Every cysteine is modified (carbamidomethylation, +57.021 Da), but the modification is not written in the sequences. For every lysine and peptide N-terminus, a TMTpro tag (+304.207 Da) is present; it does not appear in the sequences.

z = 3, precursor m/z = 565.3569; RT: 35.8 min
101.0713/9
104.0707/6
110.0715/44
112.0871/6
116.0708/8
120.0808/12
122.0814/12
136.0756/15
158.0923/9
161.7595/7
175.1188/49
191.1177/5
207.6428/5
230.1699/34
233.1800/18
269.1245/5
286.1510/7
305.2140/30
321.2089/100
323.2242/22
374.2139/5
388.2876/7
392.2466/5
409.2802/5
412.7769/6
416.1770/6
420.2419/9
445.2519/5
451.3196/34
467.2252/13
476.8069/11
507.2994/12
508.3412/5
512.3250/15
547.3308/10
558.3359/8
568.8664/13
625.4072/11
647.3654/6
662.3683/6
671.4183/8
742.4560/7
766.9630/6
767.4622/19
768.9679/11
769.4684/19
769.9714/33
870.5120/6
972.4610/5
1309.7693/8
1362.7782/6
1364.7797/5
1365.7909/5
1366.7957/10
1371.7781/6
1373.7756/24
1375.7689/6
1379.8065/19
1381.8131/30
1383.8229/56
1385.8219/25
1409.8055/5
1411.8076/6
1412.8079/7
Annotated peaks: {"Imm-Q": 101.07, "Imm-R-NH3": 112.09, "y1-NH3+": 158.09, "y1+": 175.12, "y2-NH3+": 286.15, "cleaved tag": 305.21, "y3+": 374.21, "b1+": 392.25, "b2++": 412.78, "y4+": 445.25, "b3++": 476.81, "b4++": 512.33, "y5+": 558.34, "b5++": 568.87, "b6++": 625.41, "y6+": 671.42, "y7+": 742.46, "y8+": 870.51}
Matches: {"SKQAILAAQR": "high, 99%"}
Chemical formula: C62[13C]14H134N18[15N]4O20; Calculated mass: 1693.0496 Da; Precursor mass error: -0.4 ppm; Intensity explained: 23%; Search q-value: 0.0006; From protein: Endothelial differentiation-related factor 1 (EDF1, O60869); Protein positions: 24-33; Protein's organism: Homo sapiens; Observed mass: 1693.049 Da; Residues whose order the peaks leave open: A8-Q9

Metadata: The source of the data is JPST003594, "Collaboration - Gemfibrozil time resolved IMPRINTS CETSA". The sample material stems from Homo sapiens. PC3 cells treated with gemfibrozil or DMSO, heat-challenged at several temperatures, soluble proteins digested, TMT16 labelled and pooled per temperature, fractionated offline, analysed on a Q Exactive. Proteolytic enzyme: trypsin. Recorded with HCD fragmentation (instrument: Q Exactive).